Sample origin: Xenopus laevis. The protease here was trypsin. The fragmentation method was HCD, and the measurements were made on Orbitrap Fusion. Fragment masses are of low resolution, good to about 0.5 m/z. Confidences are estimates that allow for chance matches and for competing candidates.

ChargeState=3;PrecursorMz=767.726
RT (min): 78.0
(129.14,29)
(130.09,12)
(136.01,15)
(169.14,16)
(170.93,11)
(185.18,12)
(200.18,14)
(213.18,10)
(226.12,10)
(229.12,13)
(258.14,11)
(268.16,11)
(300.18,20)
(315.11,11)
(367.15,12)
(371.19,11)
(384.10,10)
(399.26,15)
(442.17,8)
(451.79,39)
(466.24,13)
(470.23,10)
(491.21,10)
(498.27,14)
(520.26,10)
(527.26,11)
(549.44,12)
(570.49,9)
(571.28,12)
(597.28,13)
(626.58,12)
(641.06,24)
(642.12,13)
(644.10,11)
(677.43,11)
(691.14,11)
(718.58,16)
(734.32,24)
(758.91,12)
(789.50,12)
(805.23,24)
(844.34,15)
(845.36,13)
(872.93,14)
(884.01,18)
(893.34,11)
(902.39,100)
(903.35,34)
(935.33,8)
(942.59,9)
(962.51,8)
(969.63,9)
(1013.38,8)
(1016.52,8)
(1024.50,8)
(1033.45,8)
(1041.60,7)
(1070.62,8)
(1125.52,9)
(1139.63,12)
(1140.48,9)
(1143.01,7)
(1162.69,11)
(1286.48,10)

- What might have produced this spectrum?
  1. MPAVVVEKDAVFIPAGWDNDK	very strong

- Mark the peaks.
  491.21 [y4], 677.43 [y5], 734.32 [y6], 805.23 [y7], 902.39 [y8], 451.79 [y8 2+], 1162.69 [y10], 229.12 [b2], 300.18 [b3], 399.26 [b4], 498.27 [b5], 597.28 [b6], 969.63 [b9], 1139.63 [b11], 570.49 [b11 2+], 644.10 [b12 2+], 129.14 [y1-H2O], 371.19 [a4], 903.35 [y8 isotope], 1140.48 [b11 isotope]